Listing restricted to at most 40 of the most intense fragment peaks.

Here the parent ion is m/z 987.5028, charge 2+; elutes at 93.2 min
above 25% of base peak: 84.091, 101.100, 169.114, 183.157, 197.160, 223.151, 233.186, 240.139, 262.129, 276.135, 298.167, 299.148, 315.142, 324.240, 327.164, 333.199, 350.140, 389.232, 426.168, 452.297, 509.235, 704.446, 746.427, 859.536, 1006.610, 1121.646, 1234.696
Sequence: KGEDYFLDFIPIIFTR (0.90)
Mods: none; Elemental formula: C96H140N20O25; Theoretical neutral mass: 1973.0299 Da; Precursor error: -19.6 ppm; Bond coverage: 5 of 15; Order taken from the database: K1-F6, P11-R16
Peak annotations:
746.427 y(6)
859.536 y(7)
1006.610 y(8)
1121.646 y(9)
1234.696 y(10)
426.168 DYF internal

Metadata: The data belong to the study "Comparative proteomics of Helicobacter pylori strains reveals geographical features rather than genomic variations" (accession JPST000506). Digested with trypsin.